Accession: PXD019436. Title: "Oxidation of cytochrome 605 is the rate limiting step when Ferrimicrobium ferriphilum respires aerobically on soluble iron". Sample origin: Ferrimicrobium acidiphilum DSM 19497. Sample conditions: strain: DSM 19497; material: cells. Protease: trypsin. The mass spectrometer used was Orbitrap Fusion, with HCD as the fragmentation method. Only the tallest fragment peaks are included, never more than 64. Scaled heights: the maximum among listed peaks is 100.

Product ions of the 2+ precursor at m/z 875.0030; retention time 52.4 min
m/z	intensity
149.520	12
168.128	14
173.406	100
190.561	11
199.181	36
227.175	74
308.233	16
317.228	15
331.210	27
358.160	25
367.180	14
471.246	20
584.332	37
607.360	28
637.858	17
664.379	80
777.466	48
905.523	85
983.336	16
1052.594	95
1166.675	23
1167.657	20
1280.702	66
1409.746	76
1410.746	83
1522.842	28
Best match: LLIEDLFQLGYIGVR [99%]
Modified residues: none; Elemental formula: C83H133N19O22; Monoisotopic mass: 1747.9873 Da; Precursor mass error: +2.4 ppm; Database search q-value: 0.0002; Observed mass: 1747.991 Da; Residues whose order the peaks leave open: Y11-I12, G13-R15
Explained peaks: a(2) (199.18), b(2) (227.18), y(3) (331.21), internal-IED (358.16), internal-LIED (471.25), b(5) (584.33), y(5) (607.36), y(6) (664.38), y(7) (777.47), y(8) (905.52), y(9) (1052.59), y(11) (1280.70), y(12) (1409.75), y(12) iso1 (1410.75), y(13) (1522.84)